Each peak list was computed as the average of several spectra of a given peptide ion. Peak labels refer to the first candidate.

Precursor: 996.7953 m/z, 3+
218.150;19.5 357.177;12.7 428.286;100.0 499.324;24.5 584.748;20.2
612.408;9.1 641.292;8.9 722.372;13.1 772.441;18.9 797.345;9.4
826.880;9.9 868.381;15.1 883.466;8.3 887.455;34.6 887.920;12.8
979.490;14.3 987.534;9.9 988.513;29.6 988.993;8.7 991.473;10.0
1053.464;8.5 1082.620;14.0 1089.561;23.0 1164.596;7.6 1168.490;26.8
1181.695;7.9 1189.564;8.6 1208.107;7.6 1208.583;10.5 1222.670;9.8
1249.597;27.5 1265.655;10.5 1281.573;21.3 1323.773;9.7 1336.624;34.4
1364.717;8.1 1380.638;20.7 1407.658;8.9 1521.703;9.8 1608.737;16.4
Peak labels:
  218.150 y2
  428.286 y4
  499.324 y5
  612.408 y6
  772.441 y7
  988.513 y9
  1089.561 y10
  1249.597 y11
  1336.624 y12
  1407.658 y13
  1521.703 y14
  1608.737 y15
  797.345 b7
  868.381 b8
  1053.464 b10
  1168.490 b11
  584.748 b11 2+
  1281.573 b12
  641.292 b12 2+
  1380.638 b13
  826.880 b16 2+
  357.177 internal QDI
ID: GAN[+0.9840]FDKYAGQDIVSNASC[+57.0215]TTN[+0.9840]C[+57.0215]LAPLAK
Confidence: 0.99
Modified residues: deamidation on N3, carbamidomethylation on C18, deamidation on N21 and carbamidomethylation on C22; Molecular formula: C126H198N34O46S2; Cleavages seen: 17 of 27; Protein: Glyceraldehyde-3-phosphate dehydrogenase A (gapA, P0A9B2); Order taken from the database: G1-Y7, G9-Q10, T20-N21, P25-L26, A27-K28

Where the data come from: organism=Escherichia coli. Fragmentation used: HCD.